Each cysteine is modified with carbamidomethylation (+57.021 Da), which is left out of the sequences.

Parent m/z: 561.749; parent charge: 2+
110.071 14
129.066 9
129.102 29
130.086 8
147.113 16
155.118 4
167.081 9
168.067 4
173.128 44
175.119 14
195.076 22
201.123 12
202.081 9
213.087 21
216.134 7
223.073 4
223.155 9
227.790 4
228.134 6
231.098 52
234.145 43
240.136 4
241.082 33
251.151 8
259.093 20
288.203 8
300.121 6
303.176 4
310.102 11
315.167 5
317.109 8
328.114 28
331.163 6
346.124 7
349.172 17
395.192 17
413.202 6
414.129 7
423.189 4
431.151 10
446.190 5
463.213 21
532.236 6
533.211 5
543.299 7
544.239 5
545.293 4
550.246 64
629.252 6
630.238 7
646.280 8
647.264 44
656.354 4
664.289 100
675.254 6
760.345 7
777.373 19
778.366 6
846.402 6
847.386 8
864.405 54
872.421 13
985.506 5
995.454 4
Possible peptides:
1. EESLNSNDSK | 0.99
Modifications: none
Calculated mass: 1121.4837 Da
Intensity explained: 73%
Bond coverage: 8 of 9
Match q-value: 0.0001
From protein: Ribosome quality control complex subunit NEMF (Nemf, Q8CCP0)
Location: 789-798
Protein's organism: Mus musculus
Measured neutral mass: 1121.483 Da
Residues whose order the peaks leave open: none
Interpreted peaks:
110.071 14 ?
129.066 9 ?
129.102 29 y1-H2O
130.086 8 y1-NH3
147.113 16 y1
155.118 4 ?
167.081 9 ?
168.067 4 ?
173.128 44 SL-CO internal
175.119 14 ?
195.076 22 ?
201.123 12 SL internal
202.081 9 NS internal
213.087 21 ?
216.134 7 y2-H2O
223.073 4 ?
223.155 9 ?
227.790 4 ?
228.134 6 LN internal
231.098 52 a2
234.145 43 y2
240.136 4 ?
241.082 33 b2-H2O
251.151 8 ?
259.093 20 b2
288.203 8 ?
300.121 6 ?
303.176 4 ?
310.102 11 ?
315.167 5 SLN internal
317.109 8 SND internal
328.114 28 b3-H2O
331.163 6 y3-H2O
346.124 7 b3
349.172 17 y3
395.192 17 ?
413.202 6 ?
414.129 7 ?
423.189 4 ?
431.151 10 NSND internal
446.190 5 y4-NH3
463.213 21 y4
532.236 6 y5-H2O
533.211 5 ?
543.299 7 ?
544.239 5 ?
545.293 4 ?
550.246 64 y5
629.252 6 ?
630.238 7 ?
646.280 8 y6-H2O
647.264 44 y6-NH3
656.354 4 ?
664.289 100 y6
675.254 6 ?
760.345 7 y7-NH3
777.373 19 y7
778.366 6 ?
846.402 6 y8-H2O
847.386 8 y8-NH3
864.405 54 y8
872.421 13 ?
985.506 5 ?
995.454 4 ?

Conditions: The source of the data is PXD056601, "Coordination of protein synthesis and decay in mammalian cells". Source organism: Mus musculus. Enzyme: trypsin. The measurements used Orbitrap Exploris 480 as the mass spectrometer and HCD for fragmentation.